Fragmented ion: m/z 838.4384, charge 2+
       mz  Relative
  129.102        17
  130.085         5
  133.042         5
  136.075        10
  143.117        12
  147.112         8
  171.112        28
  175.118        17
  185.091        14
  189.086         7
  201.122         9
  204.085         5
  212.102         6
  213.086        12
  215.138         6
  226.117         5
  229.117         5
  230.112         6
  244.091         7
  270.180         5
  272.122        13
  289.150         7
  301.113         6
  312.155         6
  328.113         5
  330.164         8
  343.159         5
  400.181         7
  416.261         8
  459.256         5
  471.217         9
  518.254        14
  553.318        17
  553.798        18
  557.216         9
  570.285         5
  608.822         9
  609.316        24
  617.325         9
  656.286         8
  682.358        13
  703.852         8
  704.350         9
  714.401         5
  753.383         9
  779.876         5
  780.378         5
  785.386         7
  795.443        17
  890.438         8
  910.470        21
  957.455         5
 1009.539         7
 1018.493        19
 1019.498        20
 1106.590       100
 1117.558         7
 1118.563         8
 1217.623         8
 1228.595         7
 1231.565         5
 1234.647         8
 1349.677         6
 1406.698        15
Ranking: {"VAVGDQPVDIEHQIR": 0.99}
PTMs: none
Elemental formula: C72H118N22O24
Calculated monoisotopic mass: 1674.8689 Da
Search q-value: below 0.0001
From protein: Dynamin-2 (DNM2, A0A671YUL6)
Protein positions: 143-157
Protein's organism: Sparus aurata
Stretches of unproven order: V1-A2, Q13-I14
Marked peaks: {"a2": 143.117, "b2": 171.112, "y1": 175.118, "internal DI-28": 201.122, "internal QP": 226.117, "internal DI": 229.117, "internal DQ": 244.091, "b3": 270.180, "internal VGD": 272.122, "internal GDQ": 301.113, "internal PVD": 312.155, "internal AVGD": 343.159, "internal VGDQ": 400.181, "y3": 416.261, "y4": 553.318, "y9^2": 553.798, "b6": 570.285, "y10-18^2": 608.822, "y10-17^2": 609.316, "y5": 682.358, "y12^2": 703.852, "y12^2+i": 704.350, "y13^2": 753.383, "y6": 795.443, "y7": 910.470, "y8": 1009.539, "y9": 1106.590, "y10-17": 1217.623, "y10": 1234.647, "y11": 1349.677, "y12": 1406.698}

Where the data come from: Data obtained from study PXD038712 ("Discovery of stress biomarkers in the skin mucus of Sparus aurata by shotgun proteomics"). Material from Sparus aurata was analysed. Recorded for this sample: material: skin mucus; treatment: hypoxia. Protease: trypsin. Acquisition instrument: Q Exactive.